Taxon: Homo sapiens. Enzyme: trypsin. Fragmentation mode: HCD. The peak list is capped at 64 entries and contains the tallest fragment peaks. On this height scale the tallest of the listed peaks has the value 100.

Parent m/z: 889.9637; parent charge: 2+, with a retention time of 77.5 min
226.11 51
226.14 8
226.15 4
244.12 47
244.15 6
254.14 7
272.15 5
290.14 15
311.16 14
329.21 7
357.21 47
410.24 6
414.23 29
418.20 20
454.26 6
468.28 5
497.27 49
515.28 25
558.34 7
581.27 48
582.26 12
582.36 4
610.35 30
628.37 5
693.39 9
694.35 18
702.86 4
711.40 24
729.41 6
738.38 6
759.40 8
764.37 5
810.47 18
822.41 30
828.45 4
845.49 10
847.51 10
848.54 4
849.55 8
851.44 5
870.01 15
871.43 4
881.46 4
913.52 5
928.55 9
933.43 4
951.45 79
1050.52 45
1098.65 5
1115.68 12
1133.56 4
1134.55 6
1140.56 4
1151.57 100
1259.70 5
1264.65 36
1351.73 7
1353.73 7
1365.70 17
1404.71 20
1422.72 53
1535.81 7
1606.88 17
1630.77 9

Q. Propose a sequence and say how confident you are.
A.
1. [+43.0058]-SILGTLTVEQIYQDR (0.99)

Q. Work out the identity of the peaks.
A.
* 418.20 = y3 +QDR
* 581.27 = y4 +Y
* 694.35 = y5 +I
* 822.41 = y6 +Q
* 951.45 = y7 +E
* 1050.52 = y8 +V
* 1151.57 = y9 +T
* 1264.65 = y10 +L
* 1365.70 = y11 +T
* 1422.72 = y12 +G
* 1535.81 = y13 +L
* 357.21 = b3 +[+43.0058]-SIL
* 414.23 = b4 +G
* 515.28 = b5 +T
* 628.37 = b6 +L
* 729.41 = b7 +T
* 933.43 = y7-H2O
* 1133.56 = y9-H2O
* 1134.55 = y9-NH3
* 1404.71 = y12-H2O
* 702.86 = y12-H2O²⁺
* 759.40 = y13-H2O²⁺
* 497.27 = b5-H2O
* 610.35 = b6-H2O
* 711.40 = b7-H2O
* 810.47 = b8-H2O
* 881.46 = parent-NH3²⁺

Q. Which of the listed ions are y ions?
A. y3, y4, y5, y6, y7, y8, y9, y10, y11, y12 and y13.

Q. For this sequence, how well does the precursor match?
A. The calculated m/z is 889.9678, so the error is -4.6 ppm.

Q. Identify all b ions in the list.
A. b3, b4, b5, b6 and b7.